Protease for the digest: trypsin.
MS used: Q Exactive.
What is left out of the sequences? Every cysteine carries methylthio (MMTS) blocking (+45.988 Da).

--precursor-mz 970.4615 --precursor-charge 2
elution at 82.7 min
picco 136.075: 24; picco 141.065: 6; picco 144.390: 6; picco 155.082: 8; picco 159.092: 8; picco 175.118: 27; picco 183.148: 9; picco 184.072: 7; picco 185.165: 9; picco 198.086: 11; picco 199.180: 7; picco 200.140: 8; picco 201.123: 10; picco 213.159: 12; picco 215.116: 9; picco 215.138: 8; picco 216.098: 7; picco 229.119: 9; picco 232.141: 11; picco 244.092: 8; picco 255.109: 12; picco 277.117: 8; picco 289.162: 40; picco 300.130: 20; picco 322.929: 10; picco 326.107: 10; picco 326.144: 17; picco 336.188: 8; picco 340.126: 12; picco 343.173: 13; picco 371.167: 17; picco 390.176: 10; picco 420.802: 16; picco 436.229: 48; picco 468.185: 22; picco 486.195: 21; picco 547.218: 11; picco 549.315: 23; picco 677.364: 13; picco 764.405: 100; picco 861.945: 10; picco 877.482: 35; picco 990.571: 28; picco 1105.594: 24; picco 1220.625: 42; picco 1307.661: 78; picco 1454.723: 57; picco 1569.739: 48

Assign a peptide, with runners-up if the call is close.
1) AGGGGADFSDDLISQLFGGR: 0.99

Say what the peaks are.
175.118	y1
198.086	SQ-H2O internal
201.123	IS internal
215.116	y2-NH3
216.098	SQ internal
229.119	DL internal
232.141	y2
244.092	GAD internal
289.162	y3
300.130	b5
343.173	a6
371.167	b6
436.229	y4
468.185	b7-H2O
486.195	b7
549.315	y5
677.364	y6
764.405	y7
877.482	y8
990.571	y9
1105.594	y10
1220.625	y11
1307.661	y12
1454.723	y13
1569.739	y14

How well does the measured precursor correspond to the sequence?
By calculation the m/z is 970.4609, which means an error of +0.7 ppm.

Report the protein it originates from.
DnaJ homolog subfamily A member 2 (LOC103505428, A0A3Q0IQG3), residues 75 to 94.

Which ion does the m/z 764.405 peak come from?
It is y7 at m/z 764.405: the last 7 residues (SQLFGGR), charge 1+.